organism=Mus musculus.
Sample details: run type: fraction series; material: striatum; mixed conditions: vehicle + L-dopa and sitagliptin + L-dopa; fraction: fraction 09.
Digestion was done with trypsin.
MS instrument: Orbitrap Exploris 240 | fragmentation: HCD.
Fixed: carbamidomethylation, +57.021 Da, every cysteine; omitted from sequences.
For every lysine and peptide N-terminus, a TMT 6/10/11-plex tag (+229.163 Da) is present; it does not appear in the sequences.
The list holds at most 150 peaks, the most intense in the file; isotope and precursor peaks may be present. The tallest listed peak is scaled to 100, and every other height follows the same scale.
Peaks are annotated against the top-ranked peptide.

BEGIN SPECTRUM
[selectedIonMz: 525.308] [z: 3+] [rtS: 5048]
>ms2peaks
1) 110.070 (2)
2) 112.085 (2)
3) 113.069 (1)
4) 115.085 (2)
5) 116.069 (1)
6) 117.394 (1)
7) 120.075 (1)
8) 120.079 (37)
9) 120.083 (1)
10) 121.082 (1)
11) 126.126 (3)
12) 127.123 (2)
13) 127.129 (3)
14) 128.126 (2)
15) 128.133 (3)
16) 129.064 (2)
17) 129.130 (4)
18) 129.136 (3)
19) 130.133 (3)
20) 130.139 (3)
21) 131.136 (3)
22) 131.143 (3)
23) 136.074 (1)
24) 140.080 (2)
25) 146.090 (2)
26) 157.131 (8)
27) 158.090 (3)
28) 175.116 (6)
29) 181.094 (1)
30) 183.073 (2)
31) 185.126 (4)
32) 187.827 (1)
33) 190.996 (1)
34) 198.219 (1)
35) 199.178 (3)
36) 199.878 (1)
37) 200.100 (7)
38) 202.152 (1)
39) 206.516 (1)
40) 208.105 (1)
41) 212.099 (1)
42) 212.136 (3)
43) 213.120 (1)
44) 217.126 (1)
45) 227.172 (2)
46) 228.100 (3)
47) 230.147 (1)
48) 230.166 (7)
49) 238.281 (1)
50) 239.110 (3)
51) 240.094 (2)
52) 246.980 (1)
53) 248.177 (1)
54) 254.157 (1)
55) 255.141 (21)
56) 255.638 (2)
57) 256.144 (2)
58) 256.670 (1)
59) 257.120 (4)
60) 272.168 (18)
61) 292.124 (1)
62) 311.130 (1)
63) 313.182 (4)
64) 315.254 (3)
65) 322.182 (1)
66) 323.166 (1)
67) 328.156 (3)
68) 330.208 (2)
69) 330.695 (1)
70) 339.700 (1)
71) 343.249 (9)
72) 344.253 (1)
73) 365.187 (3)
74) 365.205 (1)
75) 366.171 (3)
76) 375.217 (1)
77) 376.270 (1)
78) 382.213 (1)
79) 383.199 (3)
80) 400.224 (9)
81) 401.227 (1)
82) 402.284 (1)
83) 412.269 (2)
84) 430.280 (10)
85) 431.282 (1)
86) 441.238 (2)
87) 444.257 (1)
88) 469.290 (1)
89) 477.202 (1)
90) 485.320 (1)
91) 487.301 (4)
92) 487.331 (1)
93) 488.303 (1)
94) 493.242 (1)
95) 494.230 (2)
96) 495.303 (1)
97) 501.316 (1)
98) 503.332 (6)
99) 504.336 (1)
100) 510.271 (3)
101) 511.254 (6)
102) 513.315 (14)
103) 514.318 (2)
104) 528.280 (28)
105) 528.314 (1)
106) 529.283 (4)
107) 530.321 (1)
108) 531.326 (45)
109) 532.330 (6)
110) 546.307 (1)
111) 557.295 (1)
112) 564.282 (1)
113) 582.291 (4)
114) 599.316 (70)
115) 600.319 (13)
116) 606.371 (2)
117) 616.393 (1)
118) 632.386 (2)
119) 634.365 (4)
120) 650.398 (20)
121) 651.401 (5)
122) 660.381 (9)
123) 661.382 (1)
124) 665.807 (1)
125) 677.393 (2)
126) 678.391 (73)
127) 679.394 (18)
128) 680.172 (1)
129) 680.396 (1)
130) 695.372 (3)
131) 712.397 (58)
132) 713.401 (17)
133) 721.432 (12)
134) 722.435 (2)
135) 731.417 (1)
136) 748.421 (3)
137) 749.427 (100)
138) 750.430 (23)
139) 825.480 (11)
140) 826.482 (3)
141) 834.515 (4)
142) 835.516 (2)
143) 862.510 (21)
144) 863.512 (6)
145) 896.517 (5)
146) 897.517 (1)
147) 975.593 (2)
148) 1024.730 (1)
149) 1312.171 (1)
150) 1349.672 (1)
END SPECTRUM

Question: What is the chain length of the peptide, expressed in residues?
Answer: It has 12 residues.

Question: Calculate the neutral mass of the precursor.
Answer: Taking the proton mass 1.00728 off the m/z and then multiplying by 3 gives 1572.902 Da.

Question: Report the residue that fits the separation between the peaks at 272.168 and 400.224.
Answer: The peaks are 128.056 apart, matching glutamine (Q) with residue mass 128.059.

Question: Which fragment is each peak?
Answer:
| m/z | ion |
|---|---|
| 175.116 | y1 |
| 272.168 | y2 |
| 400.224 | y3 |
| 528.280 | y4 |
| 599.316 | y5 |
| 712.397 | y6 |
| 825.480 | y7 |
| 896.517 | y8 |
| 343.249 | b1 |
| 430.280 | b2 |
| 531.326 | b3 |
| 678.391 | b4 |
| 749.427 | b5 |
| 862.510 | b6 |
| 975.593 | b7 |
| 158.090 | y1-NH3 |
| 254.157 | y2-H2O |
| 255.141 | y2-NH3 |
| 382.213 | y3-H2O |
| 383.199 | y3-NH3 |
| 510.271 | y4-H2O |
| 511.254 | y4-NH3 |
| 582.291 | y5-NH3 |
| 695.372 | y6-NH3 |
| 412.269 | b2-H2O |
| 513.315 | b3-H2O |
| 660.381 | b4-H2O |
| 731.417 | b5-H2O |
| 315.254 | a1 |
| 402.284 | a2 |
| 503.332 | a3 |
| 650.398 | a4 |
| 721.432 | a5 |
| 834.515 | a6 |
| 157.131 | internal AI-CO |
| 185.126 | internal AI |
| 199.178 | internal IL-CO |
| 200.100 | internal AQ |
| 227.172 | internal IL |
| 257.120 | internal QQ |
| 313.182 | internal LAQ |
| 328.156 | internal AQQ |
| 441.238 | internal LAQQ |
| 112.085 | immonium R-NH3 |
| 120.079 | immonium F |
| 230.166 | intact tag |
| 126.126 | tag reporter |
| 127.123 | tag reporter |
| 127.129 | tag reporter |
| 128.126 | tag reporter |
| 128.133 | tag reporter |
| 129.130 | tag reporter |
| 129.136 | tag reporter |
| 130.133 | tag reporter |
| 130.139 | tag reporter |
| 131.136 | tag reporter |
| 131.143 | tag reporter |
| 121.082 | immonium F isotope |
| 256.144 | y2-NH3 isotope |
| 344.253 | b1 isotope |
| 401.227 | y3 isotope |
| 431.282 | b2 isotope |
| 504.336 | a3 isotope |
| 514.318 | b3-H2O isotope |
| 529.283 | y4 isotope |
| 532.330 | b3 isotope |
| 600.319 | y5 isotope |
| 651.401 | a4 isotope |
| 661.382 | b4-H2O isotope |
| 679.394 | b4 isotope |
| 680.396 | b4 2nd isotope |
| 713.401 | y6 isotope |
| 722.435 | a5 isotope |
| 750.430 | b5 isotope |
| 826.482 | y7 isotope |
| 835.516 | a6 isotope |
| 863.512 | b6 isotope |
| 897.517 | y8 isotope |

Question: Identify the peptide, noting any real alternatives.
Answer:
1) LSTFAILAQQPR (secure)

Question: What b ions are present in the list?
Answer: b1, b2, b3, b4, b5, b6 and b7.

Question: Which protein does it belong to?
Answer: Adhesion G protein-coupled receptor B3 (Adgrb3, Q80ZF8), residues 856 to 867.

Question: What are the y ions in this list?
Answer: y1, y2, y3, y4, y5, y6, y7 and y8.